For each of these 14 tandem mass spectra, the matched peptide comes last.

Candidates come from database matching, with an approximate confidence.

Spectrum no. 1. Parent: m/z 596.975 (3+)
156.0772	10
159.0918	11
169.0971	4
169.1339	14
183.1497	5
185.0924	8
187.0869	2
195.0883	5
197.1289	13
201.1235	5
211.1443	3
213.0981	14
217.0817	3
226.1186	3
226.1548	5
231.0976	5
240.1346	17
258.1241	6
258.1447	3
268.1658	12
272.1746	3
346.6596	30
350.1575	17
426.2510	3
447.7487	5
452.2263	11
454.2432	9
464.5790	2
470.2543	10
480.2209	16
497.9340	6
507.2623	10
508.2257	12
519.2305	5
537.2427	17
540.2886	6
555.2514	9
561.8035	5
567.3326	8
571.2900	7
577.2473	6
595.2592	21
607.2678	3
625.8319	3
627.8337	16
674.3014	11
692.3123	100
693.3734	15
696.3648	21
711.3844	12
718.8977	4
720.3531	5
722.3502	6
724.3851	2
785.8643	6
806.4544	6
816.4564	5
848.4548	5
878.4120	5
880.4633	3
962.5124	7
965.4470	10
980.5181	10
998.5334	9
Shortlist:
1) EKPVAWLSSVPSSAHGH [high]
Bond coverage: 11 of 16 | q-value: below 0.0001 | Order taken from the database: E1-K2, P3-W6, S13-A14
Peak annotations: y1 156.0772; W immonium 159.0918; b3-H2O²⁺ 169.0971; int. PV-CO 169.1339; int. PS 185.0924; y2-H2O 195.0883; int. PV 197.1289; int. LS 201.1235; y2 213.0981; int. KP 226.1548; b2-H2O 240.1346; int. AW 258.1241; b2 258.1447; int. PVA 268.1658; y7²⁺ 346.6596; y3 350.1575; int. PVAW 454.2432; int. PSSAH 480.2209; y5 508.2257; int. PSSAHG 537.2427; int. PVAWL 567.3326; y6-H2O 577.2473; y6 595.2592; y7-H2O 674.3014; y7 692.3123; b6-H2O 693.3734; b6 711.3844; b7-H2O 806.4544; y9 878.4120; y10 965.4470; b9-H2O 980.5181; b9 998.5334

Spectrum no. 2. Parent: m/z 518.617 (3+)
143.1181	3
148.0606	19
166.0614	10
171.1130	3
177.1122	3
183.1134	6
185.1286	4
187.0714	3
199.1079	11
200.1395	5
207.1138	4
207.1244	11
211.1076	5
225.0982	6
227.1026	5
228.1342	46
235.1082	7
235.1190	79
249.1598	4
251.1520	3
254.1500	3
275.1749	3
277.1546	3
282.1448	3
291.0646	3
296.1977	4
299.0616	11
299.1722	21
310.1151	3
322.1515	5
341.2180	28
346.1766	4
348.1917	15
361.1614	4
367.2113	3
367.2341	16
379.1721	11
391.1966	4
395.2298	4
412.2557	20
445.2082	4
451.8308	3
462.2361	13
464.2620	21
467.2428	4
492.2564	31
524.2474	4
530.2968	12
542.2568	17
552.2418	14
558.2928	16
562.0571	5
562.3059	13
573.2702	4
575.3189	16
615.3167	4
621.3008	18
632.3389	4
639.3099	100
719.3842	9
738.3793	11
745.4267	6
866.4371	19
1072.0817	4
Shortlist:
1) LNLAYIGAVPHSGIE [high]
Bond coverage: 10 of 14 | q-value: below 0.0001 | Order taken from the database: L1-N2, H11-I14
Peak annotations: int. IG-CO 143.1181; y1 148.0606; int. IG 171.1130; int. LA 185.1286; a2 200.1395; int. AY-CO 207.1138; int. PH-CO 207.1244; b2-NH3 211.1076; int. HS 225.0982; b2 228.1342; int. AY 235.1082; int. PH 235.1190; int. YI-CO 249.1598; int. YI 277.1546; int. NLA 299.1722; int. PHS 322.1515; b3 341.2180; int. LAY 348.1917; int. PHSG 379.1721; b4-NH3 395.2298; b4 412.2557; int. NLAY 462.2361; int. PHSGI 492.2564; y5-H2O 524.2474; y5 542.2568; b5-NH3 558.2928; b5 575.3189; y6-H2O 621.3008; y6 639.3099; y7 738.3793; b7 745.4267; y9 866.4371

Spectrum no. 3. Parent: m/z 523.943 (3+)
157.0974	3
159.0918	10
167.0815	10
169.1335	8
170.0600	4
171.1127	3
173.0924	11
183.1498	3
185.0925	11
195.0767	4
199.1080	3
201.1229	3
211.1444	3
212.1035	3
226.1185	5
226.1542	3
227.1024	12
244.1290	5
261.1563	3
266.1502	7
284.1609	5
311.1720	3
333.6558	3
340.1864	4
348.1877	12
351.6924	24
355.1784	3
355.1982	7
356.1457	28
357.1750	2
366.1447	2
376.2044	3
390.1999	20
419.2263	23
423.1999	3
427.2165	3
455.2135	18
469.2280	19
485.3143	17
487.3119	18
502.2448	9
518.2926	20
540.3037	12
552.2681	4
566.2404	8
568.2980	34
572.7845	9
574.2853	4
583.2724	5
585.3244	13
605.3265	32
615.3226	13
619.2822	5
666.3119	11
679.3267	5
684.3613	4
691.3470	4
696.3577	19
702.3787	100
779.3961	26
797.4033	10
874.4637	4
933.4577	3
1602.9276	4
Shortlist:
1) LPEEVQTAPSVASNK [high]
Bond coverage: 12 of 14 | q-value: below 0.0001 | Order taken from the database: L1-P2, N14-K15
Peak annotations: int. PS-CO 157.0974; int. PS-H2O 167.0815; int. VA 171.1127; int. TA 173.0924; a2 183.1498; int. PS 185.0925; int. PE-CO 199.1080; b2 211.1444; int. PE 227.1024; y2-NH3 244.1290; y2 261.1563; int. PSV-H2O 266.1502; int. PSV 284.1609; b3 340.1864; y3 348.1877; y7²⁺ 351.6924; int. APSV 355.1982; int. PEE 356.1457; int. EVQ 357.1750; y4 419.2263; int. PEEV 455.2135; b4 469.2280; y5 518.2926; a5 540.3037; b5 568.2980; int. PEEVQ 583.2724; y6 605.3265; b6-NH3 679.3267; y7-H2O 684.3613; b6 696.3577; y7 702.3787; b7-H2O 779.3961; b7 797.4033; y9 874.4637

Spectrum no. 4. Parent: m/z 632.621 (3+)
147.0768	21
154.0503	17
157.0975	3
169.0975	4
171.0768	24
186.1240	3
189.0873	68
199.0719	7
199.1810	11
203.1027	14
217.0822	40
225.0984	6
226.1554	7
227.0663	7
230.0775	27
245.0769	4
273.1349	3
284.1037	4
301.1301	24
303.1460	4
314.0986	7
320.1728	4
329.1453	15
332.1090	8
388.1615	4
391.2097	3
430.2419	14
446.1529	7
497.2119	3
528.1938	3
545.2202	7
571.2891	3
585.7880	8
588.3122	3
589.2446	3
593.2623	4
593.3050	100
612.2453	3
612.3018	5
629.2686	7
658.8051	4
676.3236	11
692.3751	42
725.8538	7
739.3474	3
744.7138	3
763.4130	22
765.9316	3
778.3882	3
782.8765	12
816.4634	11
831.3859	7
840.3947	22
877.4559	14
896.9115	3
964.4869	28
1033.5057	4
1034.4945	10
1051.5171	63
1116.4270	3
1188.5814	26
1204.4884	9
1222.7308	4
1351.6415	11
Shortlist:
1) SEDNVYHSSNAVYRAPS [high]
Bond coverage: 13 of 16 | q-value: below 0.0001 | Order taken from the database: S1-E2, R14-A15, P16-S17
Peak annotations: int. AP 169.0975; a2 189.0873; b2-H2O 199.0719; y2 203.1027; b2 217.0822; int. HS 225.0984; int. ED-H2O 227.0663; int. DN 230.0775; int. ED 245.0769; int. YH-CO 273.1349; int. YH 301.1301; b3-H2O 314.0986; int. YR 320.1728; int. DNV 329.1453; b3 332.1090; int. YHS 388.1615; int. YRA 391.2097; y4 430.2419; b4 446.1529; b5-NH3 528.1938; b5 545.2202; y11-H2O²⁺ 585.7880; y5 593.3050; y12²⁺ 676.3236; y6 692.3751; y13²⁺ 725.8538; y7 763.4130; y14²⁺ 782.8765; y15-H2O²⁺ 831.3859; y15²⁺ 840.3947; y8 877.4559; y9 964.4869; y10-H2O 1033.5057; y10-NH3 1034.4945; y10 1051.5171; b10-NH3 1116.4270; y11 1188.5814; b11 1204.4884; y12 1351.6415

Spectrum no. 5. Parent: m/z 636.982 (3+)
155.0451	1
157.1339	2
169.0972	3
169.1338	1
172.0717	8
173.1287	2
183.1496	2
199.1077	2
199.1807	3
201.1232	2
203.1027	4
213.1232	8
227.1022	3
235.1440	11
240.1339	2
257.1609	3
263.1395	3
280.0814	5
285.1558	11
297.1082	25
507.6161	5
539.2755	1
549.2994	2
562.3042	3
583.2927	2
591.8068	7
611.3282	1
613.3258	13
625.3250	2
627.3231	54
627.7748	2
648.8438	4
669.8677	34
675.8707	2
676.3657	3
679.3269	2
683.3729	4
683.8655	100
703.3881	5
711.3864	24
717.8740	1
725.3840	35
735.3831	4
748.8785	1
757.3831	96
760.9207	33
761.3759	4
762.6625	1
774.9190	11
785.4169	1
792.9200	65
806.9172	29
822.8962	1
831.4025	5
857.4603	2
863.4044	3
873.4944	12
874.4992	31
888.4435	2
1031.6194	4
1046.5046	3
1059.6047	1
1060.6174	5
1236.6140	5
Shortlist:
1) VTRSYYRGAAGALM[Oxidation]VYD [fairly high]
Bond coverage: 7 of 16 | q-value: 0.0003 | Order taken from the database: V1-T2, R3-G11
Peak annotations: a2 173.1287; b2 201.1232; int. VY-CO 235.1440; int. VY 263.1395; y2 297.1082; b11-NH3²⁺ 583.2927; b11²⁺ 591.8068; b12²⁺ 627.3231; b13²⁺ 683.8655; b14²⁺ 757.3831; b15²⁺ 806.9172; b16²⁺ 888.4435; b12-NH3 1236.6140

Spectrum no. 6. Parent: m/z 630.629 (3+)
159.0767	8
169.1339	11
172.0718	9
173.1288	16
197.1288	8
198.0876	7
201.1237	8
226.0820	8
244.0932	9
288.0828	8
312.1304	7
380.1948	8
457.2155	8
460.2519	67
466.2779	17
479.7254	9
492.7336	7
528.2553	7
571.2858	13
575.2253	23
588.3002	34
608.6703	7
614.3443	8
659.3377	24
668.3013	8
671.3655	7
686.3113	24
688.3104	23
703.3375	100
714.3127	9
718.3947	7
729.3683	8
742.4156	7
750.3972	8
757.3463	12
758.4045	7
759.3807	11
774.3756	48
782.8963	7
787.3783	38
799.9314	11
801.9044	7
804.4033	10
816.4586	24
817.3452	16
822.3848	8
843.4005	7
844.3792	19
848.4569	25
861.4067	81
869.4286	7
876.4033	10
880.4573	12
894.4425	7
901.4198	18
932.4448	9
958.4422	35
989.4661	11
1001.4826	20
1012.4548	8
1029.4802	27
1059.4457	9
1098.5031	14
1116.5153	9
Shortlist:
1) DGDMRLVNGASANEGRVE [high]
Bond coverage: 11 of 17 | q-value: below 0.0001 | Order taken from the database: D1-D3, M4-R5, N13-E14, G15-R16, V17-E18
Peak annotations: int. AS 159.0767; int. NG 172.0718; int. NE-H2O 226.0820; int. NE 244.0932; b3 288.0828; int. NEGR 457.2155; y4 460.2519; b9²⁺ 479.7254; y5-H2O 571.2858; b5 575.2253; y6-NH3 686.3113; b6 688.3104; y6 703.3375; y7-NH3 757.3463; a7 759.3807; y7 774.3756; b7 787.3783; y15²⁺ 801.9044; b16²⁺ 822.3848; y8-H2O 843.4005; y8-NH3 844.3792; y8 861.4067; b8 901.4198; y9 932.4448; b9 958.4422; y10 989.4661; a10 1001.4826; b10-NH3 1012.4548; b10 1029.4802; b11-H2O 1098.5031; b11 1116.5153

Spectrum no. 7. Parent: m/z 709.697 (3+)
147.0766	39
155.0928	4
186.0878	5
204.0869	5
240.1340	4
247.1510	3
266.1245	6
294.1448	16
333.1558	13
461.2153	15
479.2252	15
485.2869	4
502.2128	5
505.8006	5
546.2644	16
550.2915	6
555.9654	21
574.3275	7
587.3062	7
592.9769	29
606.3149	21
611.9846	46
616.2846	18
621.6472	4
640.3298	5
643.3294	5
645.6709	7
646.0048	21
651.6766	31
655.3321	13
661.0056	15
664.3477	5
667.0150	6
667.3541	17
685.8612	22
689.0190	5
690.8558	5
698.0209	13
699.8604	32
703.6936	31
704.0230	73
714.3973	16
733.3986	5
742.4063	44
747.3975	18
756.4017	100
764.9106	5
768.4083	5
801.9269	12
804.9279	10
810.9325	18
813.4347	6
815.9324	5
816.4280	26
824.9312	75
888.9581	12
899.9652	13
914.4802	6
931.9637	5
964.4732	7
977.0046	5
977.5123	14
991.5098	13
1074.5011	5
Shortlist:
1) EKEDRRYNPPIIHQGFQ [high]
Bond coverage: 8 of 16 | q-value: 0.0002 | Order taken from the database: E1-D4, R5-N8, P9-I11
Peak annotations: y1 147.0766; int. QG 186.0878; b2-H2O 240.1340; int. HQ 266.1245; y2 294.1448; y3-H2O 333.1558; y4-H2O 461.2153; y4 479.2252; b4 502.2128; b8²⁺ 546.2644; y5 616.2846; b11-H2O²⁺ 690.8558; b11²⁺ 699.8604; precursor-H2O³⁺ 703.6936; precursor-NH3³⁺ 704.0230; b12-H2O²⁺ 747.3975; b12²⁺ 756.4017; y13-NH3²⁺ 804.9279; y13²⁺ 813.4347; b13-H2O²⁺ 815.9324; b13²⁺ 824.9312; b14²⁺ 888.9581; b8-NH3 1074.5011

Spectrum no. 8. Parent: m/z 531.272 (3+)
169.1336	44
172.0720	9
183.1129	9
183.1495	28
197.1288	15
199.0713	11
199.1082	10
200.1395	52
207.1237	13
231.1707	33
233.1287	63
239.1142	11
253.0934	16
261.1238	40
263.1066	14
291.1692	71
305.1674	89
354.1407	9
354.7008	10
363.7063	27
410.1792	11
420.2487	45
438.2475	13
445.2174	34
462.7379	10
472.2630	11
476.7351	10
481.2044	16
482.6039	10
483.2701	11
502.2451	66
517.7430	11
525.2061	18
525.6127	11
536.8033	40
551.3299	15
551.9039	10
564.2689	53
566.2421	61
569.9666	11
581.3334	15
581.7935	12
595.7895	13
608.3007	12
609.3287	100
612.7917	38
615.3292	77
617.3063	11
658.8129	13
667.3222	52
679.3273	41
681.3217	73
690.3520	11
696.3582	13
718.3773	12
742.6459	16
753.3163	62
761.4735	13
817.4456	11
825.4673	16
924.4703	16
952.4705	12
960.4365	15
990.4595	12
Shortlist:
1) GNTHDLDFRAPHVL [high]
Bond coverage: 7 of 13 | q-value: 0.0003 | Order taken from the database: G1-N2, T3-H4, L6-D7, F8-A10, V13-L14
Peak annotations: b2 172.0720; y2 231.1707; b5²⁺ 263.1066; int. THD 354.1407; b4 410.1792; y7²⁺ 420.2487; int. HDLD 481.2044; b5 525.2061; b10²⁺ 564.2689; b11²⁺ 612.7917; b12²⁺ 681.3217; b7 753.3163

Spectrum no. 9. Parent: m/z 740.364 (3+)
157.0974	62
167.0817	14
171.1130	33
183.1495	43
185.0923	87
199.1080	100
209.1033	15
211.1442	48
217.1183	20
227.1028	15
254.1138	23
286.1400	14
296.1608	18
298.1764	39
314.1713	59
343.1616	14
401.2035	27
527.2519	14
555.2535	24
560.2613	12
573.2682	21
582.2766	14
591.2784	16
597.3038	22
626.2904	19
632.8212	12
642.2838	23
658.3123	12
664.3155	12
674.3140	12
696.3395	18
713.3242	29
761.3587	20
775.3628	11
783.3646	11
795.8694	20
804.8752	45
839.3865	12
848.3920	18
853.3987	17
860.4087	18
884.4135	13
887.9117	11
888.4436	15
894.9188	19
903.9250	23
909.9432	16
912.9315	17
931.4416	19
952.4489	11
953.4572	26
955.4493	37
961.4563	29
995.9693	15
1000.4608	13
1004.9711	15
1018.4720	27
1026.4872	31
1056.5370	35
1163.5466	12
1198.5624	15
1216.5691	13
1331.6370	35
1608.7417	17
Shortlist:
1) IPSPSSAFTPAHAATSSHASPTP [high]
Bond coverage: 12 of 22 | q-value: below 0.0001 | Order taken from the database: I1-P2, S5-T9, P10-A11, S16-A19, T22-P23
Peak annotations: int. PS-CO 157.0974; int. PS-H2O 167.0817; a2 183.1495; int. PS 185.0923; y2-H2O 199.1080; int. AH 209.1033; b2 211.1442; y2 217.1183; int. SPT 286.1400; y3-H2O 296.1608; b3 298.1764; y3 314.1713; int. PSSA 343.1616; y4 401.2035; y12-H2O²⁺ 573.2682; y12²⁺ 582.2766; int. PSSAFT 591.2784; b12²⁺ 597.3038; b13²⁺ 632.8212; y8 783.3646; y18-H2O²⁺ 860.4087; y9 884.4135; b9 888.4436; y19-H2O²⁺ 903.9250; b19²⁺ 909.9432; y19²⁺ 912.9315; y20-H2O²⁺ 952.4489; b20²⁺ 953.4572; y10 955.4493; y20²⁺ 961.4563; y21-H2O²⁺ 995.9693; y21²⁺ 1004.9711; y11 1026.4872; b11 1056.5370; y12 1163.5466; y13-H2O 1216.5691; y14 1331.6370

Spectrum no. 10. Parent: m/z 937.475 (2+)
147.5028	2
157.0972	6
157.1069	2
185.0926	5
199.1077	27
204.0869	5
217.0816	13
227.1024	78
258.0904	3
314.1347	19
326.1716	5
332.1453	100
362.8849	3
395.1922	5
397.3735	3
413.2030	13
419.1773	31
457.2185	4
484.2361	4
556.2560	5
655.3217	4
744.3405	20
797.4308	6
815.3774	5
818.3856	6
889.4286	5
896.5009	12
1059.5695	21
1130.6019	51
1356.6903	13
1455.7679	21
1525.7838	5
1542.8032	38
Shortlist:
1) KLGPC[Carbamidomethyl]LQVYAPEVSPES [fairly high]
Bond coverage: 7 of 16 | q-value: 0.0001 | Order taken from the database: K1-Q7, P11-E12, P15-S17
Peak annotations: int. SP-CO 157.0972; int. SP 185.0926; int. PE-CO 199.1077; y2-H2O 217.0816; int. PE 227.1024; int. PC[Carbamidomethyl] 258.0904; y3-H2O 314.1347; int. PEV 326.1716; y3 332.1453; int. PEVS 413.2030; y4 419.1773; y7 744.3405; b7 797.4308; y8 815.3774; b8 896.5009; b9 1059.5695; b10 1130.6019; b12 1356.6903; b13 1455.7679; b14-NH3 1525.7838; b14 1542.8032

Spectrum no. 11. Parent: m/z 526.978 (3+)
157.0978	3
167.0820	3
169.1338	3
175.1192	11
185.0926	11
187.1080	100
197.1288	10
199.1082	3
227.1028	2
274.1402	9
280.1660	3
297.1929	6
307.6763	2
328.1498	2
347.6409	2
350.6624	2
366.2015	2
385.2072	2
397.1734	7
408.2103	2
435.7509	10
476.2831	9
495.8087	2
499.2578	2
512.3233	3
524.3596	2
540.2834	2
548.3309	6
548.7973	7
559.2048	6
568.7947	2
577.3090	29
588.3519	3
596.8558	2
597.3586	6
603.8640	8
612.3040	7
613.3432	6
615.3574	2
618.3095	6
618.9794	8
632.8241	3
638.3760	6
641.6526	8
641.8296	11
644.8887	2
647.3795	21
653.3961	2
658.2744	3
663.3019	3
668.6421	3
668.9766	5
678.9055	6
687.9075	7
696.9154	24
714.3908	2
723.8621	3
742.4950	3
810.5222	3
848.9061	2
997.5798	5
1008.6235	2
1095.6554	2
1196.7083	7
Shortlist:
1) VPAKKAKSPTPSLSPA [fairly high]
Bond coverage: 7 of 15 | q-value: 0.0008 | Order taken from the database: V1-P2, A3-K5, A6-S8, P9-T10, P11-S12, P15-A16
Peak annotations: int. SP-CO 157.0978; int. SP-H2O 167.0820; a2 169.1338; int. SP 185.0926; y2 187.1080; b2 197.1288; int. PT 199.1082; y3 274.1402; int. PAK 297.1929; int. PSLS 385.2072; b10-H2O²⁺ 495.8087; b5 524.3596; b12²⁺ 596.8558; b13-NH3²⁺ 644.8887; y13-H2O²⁺ 647.3795; b13²⁺ 653.3961; b14-H2O²⁺ 687.9075; b14²⁺ 696.9154; b8 810.5222; b10 1008.6235

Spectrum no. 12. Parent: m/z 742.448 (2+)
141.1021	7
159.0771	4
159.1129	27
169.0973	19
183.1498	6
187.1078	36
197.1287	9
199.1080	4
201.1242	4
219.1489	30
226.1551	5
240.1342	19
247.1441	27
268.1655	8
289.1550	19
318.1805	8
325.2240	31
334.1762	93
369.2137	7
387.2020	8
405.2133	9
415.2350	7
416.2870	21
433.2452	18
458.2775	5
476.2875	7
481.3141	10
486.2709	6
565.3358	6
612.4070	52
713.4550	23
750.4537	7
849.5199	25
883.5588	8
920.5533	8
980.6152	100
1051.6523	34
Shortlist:
1) SVFVAPAVTPVKGVL [high]
Bond coverage: 8 of 14 | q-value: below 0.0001 | Order taken from the database: S1-V2, A7-V8, P10-V11, K12-L15
Peak annotations: a2 159.1129; b2-H2O 169.0973; b2 187.1078; int. PV 197.1287; int. TP 199.1080; int. VT 201.1242; int. VF-CO 219.1489; int. APA 240.1342; int. VF 247.1441; int. VAP 268.1655; int. FVA 318.1805; int. PVK 325.2240; b3 334.1762; int. PAVT 369.2137; b4-H2O 415.2350; y4 416.2870; b4 433.2452; int. PVKGV 481.3141; b5-H2O 486.2709; int. PAVTPV 565.3358; y6 612.4070; y7 713.4550; y9 883.5588; y10 980.6152; y11 1051.6523

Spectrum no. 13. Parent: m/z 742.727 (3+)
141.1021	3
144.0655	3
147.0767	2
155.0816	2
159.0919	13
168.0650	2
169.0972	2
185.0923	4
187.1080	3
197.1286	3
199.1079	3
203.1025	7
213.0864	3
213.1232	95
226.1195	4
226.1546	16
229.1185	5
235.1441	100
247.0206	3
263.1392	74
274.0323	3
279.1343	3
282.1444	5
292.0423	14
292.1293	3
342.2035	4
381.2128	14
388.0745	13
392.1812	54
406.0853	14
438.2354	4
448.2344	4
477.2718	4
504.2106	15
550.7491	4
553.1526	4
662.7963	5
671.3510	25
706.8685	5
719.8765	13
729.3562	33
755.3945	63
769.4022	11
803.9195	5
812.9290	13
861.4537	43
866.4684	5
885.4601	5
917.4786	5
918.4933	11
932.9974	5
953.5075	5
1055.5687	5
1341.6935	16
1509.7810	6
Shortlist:
1) YVELPPSVSQAAKSPPGHPAPP [fairly high]
Bond coverage: 9 of 21 | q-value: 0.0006 | Order taken from the database: Y1-V2, P6-V8, S9-A11, A12-S14, P15-H18, P19-A20
Peak annotations: int. PA-CO 141.1021; int. PG 155.0816; int. PA 169.0972; int. PS 185.0923; int. SV 187.1080; y2 213.1232; int. VE 229.1185; a2 235.1441; b2 263.1392; int. PPS 282.1444; int. VEL 342.2035; y4 381.2128; b3 392.1812; y14²⁺ 671.3510; y16-H2O²⁺ 755.3945; y8 769.4022; y17-H2O²⁺ 803.9195; y17²⁺ 812.9290; y18²⁺ 861.4537; y11 1055.5687; y14 1341.6935; y16-H2O 1509.7810

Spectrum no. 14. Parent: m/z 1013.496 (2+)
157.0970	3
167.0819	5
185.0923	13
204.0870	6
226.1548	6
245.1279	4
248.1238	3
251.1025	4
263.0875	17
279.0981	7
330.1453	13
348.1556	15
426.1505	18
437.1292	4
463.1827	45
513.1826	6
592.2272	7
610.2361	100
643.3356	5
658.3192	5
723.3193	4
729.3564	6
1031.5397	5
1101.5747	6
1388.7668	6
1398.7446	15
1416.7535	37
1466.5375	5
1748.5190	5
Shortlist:
1) FPKPPSYNVATTLPSYDE [fairly high]
Bond coverage: 7 of 17 | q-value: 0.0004 | Order taken from the database: F1-P2, K3-A10, D17-E18
Peak annotations: int. PS-CO 157.0970; int. PS-H2O 167.0819; int. PS 185.0923; int. PK 226.1548; b2 245.1279; int. SY 251.1025; y2 263.0875; int. YD 279.0981; int. PSY-H2O 330.1453; int. PSY 348.1556; y3 426.1505; int. PSYD 463.1827; y4 513.1826; y5-H2O 592.2272; y5 610.2361; b12-H2O²⁺ 643.3356; int. PPSYNV 658.3192; y6 723.3193; b10 1101.5747; b13-H2O 1398.7446; b13 1416.7535

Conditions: Data were acquired on peptides that had not been treated with a protease. Data acquired on Q Exactive.